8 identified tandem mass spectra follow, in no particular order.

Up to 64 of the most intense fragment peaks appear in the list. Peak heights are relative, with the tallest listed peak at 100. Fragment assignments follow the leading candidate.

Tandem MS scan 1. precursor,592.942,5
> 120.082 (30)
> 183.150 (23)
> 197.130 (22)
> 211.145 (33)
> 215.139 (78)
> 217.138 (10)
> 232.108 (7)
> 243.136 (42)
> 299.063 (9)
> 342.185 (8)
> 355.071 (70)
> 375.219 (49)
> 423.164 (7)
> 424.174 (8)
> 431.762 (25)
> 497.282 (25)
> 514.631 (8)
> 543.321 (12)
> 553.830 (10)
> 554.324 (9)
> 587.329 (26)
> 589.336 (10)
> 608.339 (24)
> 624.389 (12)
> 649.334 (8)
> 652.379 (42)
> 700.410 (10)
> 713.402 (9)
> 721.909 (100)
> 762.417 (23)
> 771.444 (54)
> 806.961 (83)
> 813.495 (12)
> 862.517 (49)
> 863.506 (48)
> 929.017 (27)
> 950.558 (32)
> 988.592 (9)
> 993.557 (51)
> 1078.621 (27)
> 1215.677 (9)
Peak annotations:
| m/z | ion |
|---|---|
| 587.329 | y5 |
| 700.410 | y6 |
| 813.495 | y7 |
| 950.558 | y8 |
| 1078.621 | y9 |
| 1215.677 | y10 |
| 608.339 | y10++ |
| 721.909 | y13++ |
| 771.444 | y14++ |
| 514.631 | y14+++ |
| 806.961 | y15++ |
| 863.506 | y16++ |
| 929.017 | y17++ |
| 243.136 | b2 |
| 713.402 | y13-NH3++ |
| 215.139 | a2 |
| 589.336 | p-H2O^5 |
| 183.150 | internal IP-CO |
| 211.145 | internal IP |
| 342.185 | internal PIM |
| 652.379 | internal PTRPSI |
Possible sequences:
- LEPTRPSIPIMLAVGAVHQHLIQNGLR: probable
Chemical formula: C132H222N40O35S | Neutral mass: 2959.674 Da

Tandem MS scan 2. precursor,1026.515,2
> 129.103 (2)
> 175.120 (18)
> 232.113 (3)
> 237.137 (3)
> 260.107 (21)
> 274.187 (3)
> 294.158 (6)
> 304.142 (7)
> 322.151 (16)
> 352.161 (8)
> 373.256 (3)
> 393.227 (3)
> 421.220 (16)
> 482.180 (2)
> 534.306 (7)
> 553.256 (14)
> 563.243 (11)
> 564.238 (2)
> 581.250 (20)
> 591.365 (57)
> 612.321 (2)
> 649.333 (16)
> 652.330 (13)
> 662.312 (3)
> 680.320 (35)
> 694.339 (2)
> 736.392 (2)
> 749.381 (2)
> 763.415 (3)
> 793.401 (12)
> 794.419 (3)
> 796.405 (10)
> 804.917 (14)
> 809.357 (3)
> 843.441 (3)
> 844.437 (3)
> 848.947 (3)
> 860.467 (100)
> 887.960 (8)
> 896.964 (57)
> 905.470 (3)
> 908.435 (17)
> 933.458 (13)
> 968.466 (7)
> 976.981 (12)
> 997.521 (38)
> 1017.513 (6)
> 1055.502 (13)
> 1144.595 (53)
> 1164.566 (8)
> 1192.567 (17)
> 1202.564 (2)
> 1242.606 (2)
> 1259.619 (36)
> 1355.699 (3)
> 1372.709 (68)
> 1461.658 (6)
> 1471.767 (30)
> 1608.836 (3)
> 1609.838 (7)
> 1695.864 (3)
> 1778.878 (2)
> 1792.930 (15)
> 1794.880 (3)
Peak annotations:
| m/z | ion |
|---|---|
| 175.120 | y1 |
| 274.187 | y2 |
| 373.256 | y3 |
| 591.365 | y5 |
| 763.415 | y7 |
| 860.467 | y8 |
| 997.521 | y9 |
| 1144.595 | y10 |
| 1259.619 | y11 |
| 1372.709 | y12 |
| 1471.767 | y13 |
| 736.392 | y13++ |
| 1608.836 | y14 |
| 804.917 | y14++ |
| 1695.864 | y15 |
| 1792.930 | y16 |
| 896.964 | y16++ |
| 976.981 | y17++ |
| 260.107 | b2 |
| 581.250 | b5 |
| 680.320 | b6 |
| 793.401 | b7 |
| 908.435 | b8 |
| 1055.502 | b9 |
| 1192.567 | b10 |
| 1461.658 | b13 |
| 843.441 | y8-NH3 |
| 1242.606 | y11-NH3 |
| 796.405 | y14-NH3++ |
| 887.960 | y16-H2O++ |
| 968.466 | y17-NH3++ |
| 563.243 | b5-H2O |
| 662.312 | b6-H2O |
| 232.113 | a2 |
| 553.256 | a5 |
| 652.330 | a6 |
| 1164.566 | a10 |
| 1017.513 | p-H2O++ |
| 237.137 | internal HV |
| 304.142 | internal PSH-H2O |
| 322.151 | internal PSH |
| 421.220 | internal PSHV |
| 482.180 | internal C[+57.0215]PSH |
| 534.306 | internal PSHVL |
| 649.333 | internal PSHVLD |
| 844.437 | y8-NH3 M+1 |
| 1609.838 | y14 M+1 |
Possible sequences:
- VC[+57.0215]PSHVLDFHPGDAFVVR: secure
Chemical formula: C93H138N26O25S | Neutral mass: 2051.015 Da

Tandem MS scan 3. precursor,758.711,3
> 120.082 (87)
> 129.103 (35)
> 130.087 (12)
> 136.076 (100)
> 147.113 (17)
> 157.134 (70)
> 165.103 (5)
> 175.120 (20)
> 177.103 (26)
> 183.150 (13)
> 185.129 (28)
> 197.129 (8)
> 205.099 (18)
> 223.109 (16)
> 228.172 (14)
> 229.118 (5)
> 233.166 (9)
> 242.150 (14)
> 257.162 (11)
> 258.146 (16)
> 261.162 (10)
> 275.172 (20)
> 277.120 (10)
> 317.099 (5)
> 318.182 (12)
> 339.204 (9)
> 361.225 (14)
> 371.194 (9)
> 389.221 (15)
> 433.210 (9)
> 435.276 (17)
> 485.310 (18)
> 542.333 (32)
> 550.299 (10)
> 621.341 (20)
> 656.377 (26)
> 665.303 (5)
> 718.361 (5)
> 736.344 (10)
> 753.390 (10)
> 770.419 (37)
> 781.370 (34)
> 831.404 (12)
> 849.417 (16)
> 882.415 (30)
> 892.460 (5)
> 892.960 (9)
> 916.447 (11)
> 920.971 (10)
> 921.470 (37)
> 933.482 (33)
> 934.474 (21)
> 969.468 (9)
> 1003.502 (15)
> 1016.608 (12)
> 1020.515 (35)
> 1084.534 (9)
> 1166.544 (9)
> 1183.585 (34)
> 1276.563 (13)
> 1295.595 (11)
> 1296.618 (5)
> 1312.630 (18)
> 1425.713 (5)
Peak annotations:
| m/z | ion |
|---|---|
| 147.113 | y1 |
| 275.172 | y2 |
| 485.310 | y4 |
| 542.333 | y5 |
| 656.377 | y6 |
| 770.419 | y7 |
| 933.482 | y8 |
| 1020.515 | y9 |
| 1183.585 | y10 |
| 1312.630 | y11 |
| 1425.713 | y12 |
| 185.129 | b2 |
| 242.150 | b3 |
| 389.221 | b4 |
| 849.417 | b8 |
| 129.103 | y1-H2O |
| 130.087 | y1-NH3 |
| 257.162 | y2-H2O |
| 258.146 | y2-NH3 |
| 753.390 | y7-NH3 |
| 916.447 | y8-NH3 |
| 1003.502 | y9-NH3 |
| 1166.544 | y10-NH3 |
| 1295.595 | y11-NH3 |
| 831.404 | b8-H2O |
| 157.134 | a2 |
| 361.225 | a4 |
| 177.103 | internal GF-CO |
| 205.099 | internal GF |
| 229.118 | internal ID |
| 233.166 | internal FI-CO |
| 261.162 | internal FI |
| 318.182 | internal IGF |
| 339.204 | internal PIQ |
| 433.210 | internal GFID |
| 120.082 | imm. F |
| 136.076 | imm. Y |
Possible sequences:
- AIGFIDTMIEYSYNNGPIQK: secure
Chemical formula: C103H156N24O32S | Neutral mass: 2273.111 Da

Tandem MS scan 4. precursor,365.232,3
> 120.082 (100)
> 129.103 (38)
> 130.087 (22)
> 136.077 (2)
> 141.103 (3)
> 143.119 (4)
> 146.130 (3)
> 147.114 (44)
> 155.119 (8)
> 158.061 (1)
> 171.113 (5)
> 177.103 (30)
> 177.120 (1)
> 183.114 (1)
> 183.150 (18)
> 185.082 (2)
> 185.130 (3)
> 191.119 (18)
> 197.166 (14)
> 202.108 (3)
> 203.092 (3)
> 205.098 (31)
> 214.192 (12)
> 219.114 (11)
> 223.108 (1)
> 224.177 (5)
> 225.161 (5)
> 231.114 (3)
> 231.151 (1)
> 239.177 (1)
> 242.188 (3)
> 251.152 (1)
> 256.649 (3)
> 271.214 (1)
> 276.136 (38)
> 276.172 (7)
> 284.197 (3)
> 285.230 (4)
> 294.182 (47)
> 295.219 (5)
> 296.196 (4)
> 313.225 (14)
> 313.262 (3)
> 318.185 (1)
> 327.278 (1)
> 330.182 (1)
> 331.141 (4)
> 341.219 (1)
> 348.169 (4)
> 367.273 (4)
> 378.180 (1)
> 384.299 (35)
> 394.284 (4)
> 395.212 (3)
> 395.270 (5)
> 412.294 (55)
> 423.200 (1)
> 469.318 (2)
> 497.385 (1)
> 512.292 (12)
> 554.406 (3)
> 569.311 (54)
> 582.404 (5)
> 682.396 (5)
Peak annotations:
| m/z | ion |
|---|---|
| 147.114 | y1 |
| 294.182 | y2 |
| 183.114 | y3++ |
| 512.292 | y4 |
| 256.649 | y4++ |
| 569.311 | y5 |
| 682.396 | y6 |
| 242.188 | b2 |
| 313.225 | b3 |
| 412.294 | b4 |
| 582.404 | b6 |
| 129.103 | y1-H2O |
| 130.087 | y1-NH3 |
| 276.172 | y2-H2O |
| 224.177 | b2-H2O |
| 225.161 | b2-NH3 |
| 296.196 | b3-NH3 |
| 394.284 | b4-H2O |
| 395.270 | b4-NH3 |
| 214.192 | a2 |
| 285.230 | a3 |
| 384.299 | a4 |
| 554.406 | a6 |
| 143.119 | internal AV-CO |
| 171.113 | internal AV |
| 177.103 | internal GF-CO |
| 185.130 | internal IA |
| 191.119 | internal FA-CO |
| 205.098 | internal GF |
| 219.114 | internal FA |
| 276.136 | internal GFA |
| 284.197 | internal IAV |
| 318.185 | internal LGF |
| 341.219 | internal AVLG |
| 120.082 | imm. F |
Possible sequences:
- KIAVLGFAFK: secure
Chemical formula: C55H88N12O11 | Neutral mass: 1092.674 Da

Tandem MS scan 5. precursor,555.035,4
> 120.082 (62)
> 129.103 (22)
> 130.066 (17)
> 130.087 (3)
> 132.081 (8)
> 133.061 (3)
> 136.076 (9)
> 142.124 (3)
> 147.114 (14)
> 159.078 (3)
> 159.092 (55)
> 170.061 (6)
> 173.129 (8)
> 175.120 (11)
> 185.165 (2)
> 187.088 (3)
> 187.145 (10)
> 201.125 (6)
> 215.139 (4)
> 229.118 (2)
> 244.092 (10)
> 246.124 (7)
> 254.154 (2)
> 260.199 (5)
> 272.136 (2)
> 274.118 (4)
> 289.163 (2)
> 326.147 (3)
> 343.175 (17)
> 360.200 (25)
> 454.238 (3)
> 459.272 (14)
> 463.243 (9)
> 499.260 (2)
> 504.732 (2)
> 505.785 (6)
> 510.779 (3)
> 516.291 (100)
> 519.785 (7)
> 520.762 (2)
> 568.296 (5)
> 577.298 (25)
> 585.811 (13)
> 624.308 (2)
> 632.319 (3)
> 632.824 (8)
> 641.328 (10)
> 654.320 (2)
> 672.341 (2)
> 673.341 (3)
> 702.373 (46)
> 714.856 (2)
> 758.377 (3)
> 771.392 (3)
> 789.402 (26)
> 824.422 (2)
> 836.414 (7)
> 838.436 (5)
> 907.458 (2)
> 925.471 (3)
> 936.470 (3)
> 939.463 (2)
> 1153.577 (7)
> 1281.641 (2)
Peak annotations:
| m/z | ion |
|---|---|
| 175.120 | y1 |
| 289.163 | y2 |
| 360.200 | y3 |
| 459.272 | y4 |
| 516.291 | y5 |
| 702.373 | y6 |
| 789.402 | y7 |
| 936.470 | y8 |
| 215.139 | b2 |
| 838.436 | b8 |
| 925.471 | b9 |
| 463.243 | b9++ |
| 519.785 | b10++ |
| 1153.577 | b11 |
| 577.298 | b11++ |
| 1281.641 | b12 |
| 641.328 | b12++ |
| 714.856 | b13++ |
| 758.377 | b14++ |
| 272.136 | y2-NH3 |
| 343.175 | y3-NH3 |
| 499.260 | y5-NH3 |
| 771.392 | y7-H2O |
| 254.154 | b3-H2O |
| 907.458 | b9-H2O |
| 454.238 | b9-H2O++ |
| 510.779 | b10-H2O++ |
| 568.296 | b11-H2O++ |
| 632.319 | b12-H2O++ |
| 632.824 | b12-NH3++ |
| 187.145 | a2 |
| 159.078 | internal TG |
| 173.129 | internal SI-CO |
| 201.125 | internal SI |
| 229.118 | internal ID |
| 244.092 | internal DQ |
| 246.124 | internal SW-CO |
| 274.118 | internal SW |
| 120.082 | imm. F |
| 159.092 | imm. W |
Possible sequences:
- LTGKHETASIDQFSWGVANR: secure
Chemical formula: C97H149N29O31 | Neutral mass: 2216.111 Da

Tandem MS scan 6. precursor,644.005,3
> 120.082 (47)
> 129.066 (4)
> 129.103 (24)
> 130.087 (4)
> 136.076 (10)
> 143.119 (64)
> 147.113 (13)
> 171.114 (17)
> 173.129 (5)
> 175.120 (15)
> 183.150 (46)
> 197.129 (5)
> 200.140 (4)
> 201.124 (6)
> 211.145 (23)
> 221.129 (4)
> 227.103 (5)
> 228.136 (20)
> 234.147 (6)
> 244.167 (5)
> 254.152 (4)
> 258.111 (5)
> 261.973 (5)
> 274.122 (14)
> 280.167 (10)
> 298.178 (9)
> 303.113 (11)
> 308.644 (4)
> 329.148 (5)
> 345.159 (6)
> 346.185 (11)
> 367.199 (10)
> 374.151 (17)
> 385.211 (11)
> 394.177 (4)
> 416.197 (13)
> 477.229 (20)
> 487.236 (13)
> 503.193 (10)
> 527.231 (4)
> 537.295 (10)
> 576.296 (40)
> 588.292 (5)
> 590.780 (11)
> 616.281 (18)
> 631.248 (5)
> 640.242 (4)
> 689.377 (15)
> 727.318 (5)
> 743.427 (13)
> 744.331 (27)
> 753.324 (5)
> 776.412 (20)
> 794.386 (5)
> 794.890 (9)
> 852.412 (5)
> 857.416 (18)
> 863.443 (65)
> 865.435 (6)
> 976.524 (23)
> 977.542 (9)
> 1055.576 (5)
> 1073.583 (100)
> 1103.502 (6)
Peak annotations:
| m/z | ion |
|---|---|
| 175.120 | y1 |
| 346.185 | y3 |
| 477.229 | y4 |
| 576.296 | y5 |
| 689.377 | y6 |
| 776.412 | y7 |
| 863.443 | y8 |
| 976.524 | y9 |
| 1073.583 | y10 |
| 537.295 | y10++ |
| 274.122 | b2 |
| 345.159 | b3 |
| 416.197 | b4 |
| 487.236 | b5 |
| 616.281 | b6 |
| 744.331 | b7 |
| 857.416 | b8 |
| 1055.576 | y10-H2O |
| 727.318 | b7-NH3 |
| 173.129 | internal LS-CO |
| 183.150 | internal IP-CO |
| 201.124 | internal LS |
| 211.145 | internal IP |
| 258.111 | internal EQ |
| 280.167 | internal PLS-H2O |
| 298.178 | internal PLS |
| 303.113 | internal C[+57.0215]AA |
| 329.148 | internal AEQ |
| 374.151 | internal C[+57.0215]AAA |
| 385.211 | internal PLSS |
Possible sequences:
- IC[+57.0215]AAAEQIPLSSLVMGNR: secure
Chemical formula: C81H140N24O26S2 | Neutral mass: 1928.993 Da

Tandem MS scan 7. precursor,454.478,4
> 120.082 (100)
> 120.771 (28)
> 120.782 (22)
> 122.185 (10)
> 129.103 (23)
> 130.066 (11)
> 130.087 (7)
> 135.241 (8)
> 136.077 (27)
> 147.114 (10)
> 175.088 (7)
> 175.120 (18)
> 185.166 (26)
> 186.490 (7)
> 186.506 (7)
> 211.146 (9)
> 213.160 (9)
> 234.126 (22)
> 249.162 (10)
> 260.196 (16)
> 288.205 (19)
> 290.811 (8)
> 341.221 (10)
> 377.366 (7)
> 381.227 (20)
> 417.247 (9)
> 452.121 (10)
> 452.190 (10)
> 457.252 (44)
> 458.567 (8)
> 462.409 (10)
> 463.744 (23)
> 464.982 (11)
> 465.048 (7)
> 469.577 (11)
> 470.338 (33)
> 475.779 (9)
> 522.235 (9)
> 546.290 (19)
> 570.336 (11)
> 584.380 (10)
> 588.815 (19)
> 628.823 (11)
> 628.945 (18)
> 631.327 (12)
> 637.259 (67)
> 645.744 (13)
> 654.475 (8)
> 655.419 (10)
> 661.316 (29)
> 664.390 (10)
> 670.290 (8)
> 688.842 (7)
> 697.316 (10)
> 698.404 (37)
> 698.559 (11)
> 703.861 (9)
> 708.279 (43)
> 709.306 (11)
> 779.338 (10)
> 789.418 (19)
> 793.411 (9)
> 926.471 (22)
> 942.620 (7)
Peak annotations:
| m/z | ion |
|---|---|
| 175.120 | y1 |
| 288.205 | y2 |
| 417.247 | y3 |
| 546.290 | y4 |
| 661.316 | y5 |
| 789.418 | y6 |
| 926.471 | y7 |
| 463.744 | y7++ |
| 588.815 | y9++ |
| 703.861 | y11++ |
| 469.577 | y11+++ |
| 234.126 | a2 |
| 120.082 | imm. F |
Possible sequences:
- NFFTEHIHKDEEIR: secure
Chemical formula: C81H119N23O25 | Neutral mass: 1813.883 Da

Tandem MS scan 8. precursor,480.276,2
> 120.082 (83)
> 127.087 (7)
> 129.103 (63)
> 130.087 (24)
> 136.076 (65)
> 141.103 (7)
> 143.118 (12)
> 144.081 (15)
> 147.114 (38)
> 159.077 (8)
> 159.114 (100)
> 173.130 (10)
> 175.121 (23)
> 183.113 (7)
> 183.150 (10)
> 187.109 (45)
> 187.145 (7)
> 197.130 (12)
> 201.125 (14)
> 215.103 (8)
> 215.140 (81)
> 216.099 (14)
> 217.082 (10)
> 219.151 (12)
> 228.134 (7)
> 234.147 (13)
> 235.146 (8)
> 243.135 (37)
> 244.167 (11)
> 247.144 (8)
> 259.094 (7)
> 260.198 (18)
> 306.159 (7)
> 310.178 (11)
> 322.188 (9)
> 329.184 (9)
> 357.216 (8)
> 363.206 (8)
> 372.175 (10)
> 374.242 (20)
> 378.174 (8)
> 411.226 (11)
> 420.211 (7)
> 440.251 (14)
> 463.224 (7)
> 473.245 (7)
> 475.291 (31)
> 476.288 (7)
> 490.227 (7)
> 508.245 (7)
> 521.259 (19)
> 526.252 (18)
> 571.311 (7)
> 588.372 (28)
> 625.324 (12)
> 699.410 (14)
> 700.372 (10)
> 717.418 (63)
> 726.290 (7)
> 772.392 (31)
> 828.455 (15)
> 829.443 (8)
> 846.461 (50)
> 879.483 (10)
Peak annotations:
| m/z | ion |
|---|---|
| 147.114 | y1 |
| 260.198 | y2 |
| 374.242 | y3 |
| 475.291 | y4 |
| 588.372 | y5 |
| 717.418 | y6 |
| 846.461 | y7 |
| 243.135 | b2 |
| 372.175 | b3 |
| 129.103 | y1-H2O |
| 130.087 | y1-NH3 |
| 357.216 | y3-NH3 |
| 699.410 | y6-H2O |
| 828.455 | y7-H2O |
| 215.140 | a2 |
| 329.184 | internal LTN |
Possible sequences:
- IEELTNLK: secure
Chemical formula: C42H74N10O15 | Neutral mass: 958.537 Da

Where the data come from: In terms of species, the sample is from Arabidopsis thaliana. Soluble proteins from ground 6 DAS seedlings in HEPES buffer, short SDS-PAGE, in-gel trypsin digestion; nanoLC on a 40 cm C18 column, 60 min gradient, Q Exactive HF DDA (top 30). Digestion: trypsin.